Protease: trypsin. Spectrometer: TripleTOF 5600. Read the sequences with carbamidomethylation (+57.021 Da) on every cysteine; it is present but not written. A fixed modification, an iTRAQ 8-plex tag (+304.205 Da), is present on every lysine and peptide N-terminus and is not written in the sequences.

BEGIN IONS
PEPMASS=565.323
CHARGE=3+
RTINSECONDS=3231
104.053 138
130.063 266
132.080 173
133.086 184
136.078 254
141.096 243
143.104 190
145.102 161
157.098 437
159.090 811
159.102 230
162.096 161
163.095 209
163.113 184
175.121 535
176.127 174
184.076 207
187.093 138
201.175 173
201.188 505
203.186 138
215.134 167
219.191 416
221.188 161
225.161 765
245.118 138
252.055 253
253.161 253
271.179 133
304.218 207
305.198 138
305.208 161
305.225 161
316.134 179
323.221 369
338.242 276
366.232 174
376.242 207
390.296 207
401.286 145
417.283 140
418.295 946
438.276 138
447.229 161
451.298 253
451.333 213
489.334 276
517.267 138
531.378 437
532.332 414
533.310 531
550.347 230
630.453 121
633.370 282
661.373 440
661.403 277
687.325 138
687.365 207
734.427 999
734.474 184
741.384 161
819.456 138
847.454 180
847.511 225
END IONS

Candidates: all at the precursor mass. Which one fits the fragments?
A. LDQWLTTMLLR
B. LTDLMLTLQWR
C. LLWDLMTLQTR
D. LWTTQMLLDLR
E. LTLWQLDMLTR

It is A, LDQWLTTMLLR. b and y ions that find a matching peak: 9 for A, 2 for B, 3 for C, 2 for D and 2 for E.

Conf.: very strong, 99%
Identified fragments: 734.427 [y6], 418.295 [b1], 159.090 [W immonium], 175.121 [y1], 661.373 [b3], 532.332 [y4], 633.370 [y5], 847.511 [y7], 390.296 [a1], 847.454 [b4], 447.229 [internal LTTM], 401.286 [y3], 104.053 [M immonium], 271.179 [y2-NH3]